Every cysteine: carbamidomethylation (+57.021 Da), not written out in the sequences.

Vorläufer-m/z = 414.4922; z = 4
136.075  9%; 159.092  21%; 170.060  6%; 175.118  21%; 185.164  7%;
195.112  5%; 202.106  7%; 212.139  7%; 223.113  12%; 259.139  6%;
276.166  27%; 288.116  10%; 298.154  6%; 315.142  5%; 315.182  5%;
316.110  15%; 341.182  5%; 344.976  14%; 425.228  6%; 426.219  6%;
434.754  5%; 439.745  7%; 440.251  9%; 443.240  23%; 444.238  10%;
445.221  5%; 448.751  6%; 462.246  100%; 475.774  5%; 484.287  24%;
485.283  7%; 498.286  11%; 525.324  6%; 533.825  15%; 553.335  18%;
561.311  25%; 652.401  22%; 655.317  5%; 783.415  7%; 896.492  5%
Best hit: KWQPDKLVVVWTR
Certainty: 99%
Monoisotopic mass: 1653.9355 Da | Precursor error: +2.5 ppm | Intensity explained: 75% | Bonds covered: 10 of 12 | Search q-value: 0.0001 | Neutral mass: 1653.940 Da
Matched peaks:
y1: 175.118
y2: 276.166
y3: 462.246
y4: 561.311
b2: 315.182
b3: 443.240
b5: 655.317
b6: 783.415
b7: 896.492
b7^2: 448.751
b8^2: 498.286
y2-17: 259.139
y3-18: 444.238
y3-17: 445.221
y3-17^2: 223.113
b2-17: 298.154
b3-18: 425.228
b3-17: 426.219
b7-18^2: 439.745
int(WQ): 315.142
int(PDK): 341.182
int(VVVW): 484.287
int(PDKLV): 553.335
int(PDKLVV): 652.401
imm(W): 159.092

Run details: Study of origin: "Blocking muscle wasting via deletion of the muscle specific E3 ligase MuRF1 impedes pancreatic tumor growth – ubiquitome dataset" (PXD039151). The material is from Mus musculus. Sample conditions: material: tibialis anterior muscle (pooled); extract: diGly (K-ε-GG) ubiquitin remnant peptide enrichment. Protease used: trypsin. Fragmentation: HCD; instrument: Orbitrap Fusion Lumos.